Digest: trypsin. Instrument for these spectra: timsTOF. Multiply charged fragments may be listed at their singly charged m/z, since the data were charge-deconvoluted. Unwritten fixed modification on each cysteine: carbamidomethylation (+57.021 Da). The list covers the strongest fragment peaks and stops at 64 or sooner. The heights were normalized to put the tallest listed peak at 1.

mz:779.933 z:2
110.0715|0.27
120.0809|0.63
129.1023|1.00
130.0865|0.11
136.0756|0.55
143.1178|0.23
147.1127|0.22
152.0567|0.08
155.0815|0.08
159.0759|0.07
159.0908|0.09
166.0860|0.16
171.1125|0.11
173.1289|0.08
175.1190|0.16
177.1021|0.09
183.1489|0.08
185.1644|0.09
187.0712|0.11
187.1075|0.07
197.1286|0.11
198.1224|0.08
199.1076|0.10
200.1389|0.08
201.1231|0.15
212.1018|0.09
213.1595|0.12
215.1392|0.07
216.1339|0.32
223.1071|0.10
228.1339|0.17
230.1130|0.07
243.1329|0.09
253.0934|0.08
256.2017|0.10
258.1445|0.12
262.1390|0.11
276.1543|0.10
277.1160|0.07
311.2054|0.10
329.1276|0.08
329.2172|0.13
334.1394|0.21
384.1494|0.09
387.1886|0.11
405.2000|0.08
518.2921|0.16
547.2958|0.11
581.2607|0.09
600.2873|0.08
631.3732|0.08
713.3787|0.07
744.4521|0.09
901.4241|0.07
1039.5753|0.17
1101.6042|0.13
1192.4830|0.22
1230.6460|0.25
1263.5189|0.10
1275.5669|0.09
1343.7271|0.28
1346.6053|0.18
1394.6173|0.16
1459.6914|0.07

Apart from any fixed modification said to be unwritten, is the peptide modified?
None.

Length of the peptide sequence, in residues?
13 residues long.

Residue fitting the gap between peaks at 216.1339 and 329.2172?
Delta = 113.0833; match: leucine or isoleucine (L/I) (residue mass 113.0841).

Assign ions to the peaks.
[(147.11, "y1"), (276.15, "y2"), (405.20, "y3"), (518.29, "y4"), (631.37, "y5"), (744.45, "y6"), (1101.60, "y9"), (1230.65, "y10"), (1343.73, "y11"), (216.13, "b2"), (329.22, "b3"), (129.10, "y1-H2O"), (130.09, "y1-NH3"), (258.14, "y2-H2O"), (387.19, "y3-H2O"), (198.12, "b2-H2O"), (199.11, "b2-NH3"), (311.21, "b3-H2O")]

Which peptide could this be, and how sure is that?
SKLEDEILLLEEK
Match probability: 99%

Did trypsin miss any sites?
Missed after K2; count 1.

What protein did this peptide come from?
Melanoma inhibitory activity protein 2 (Mia2, Q91ZV0), residues 736 to 748.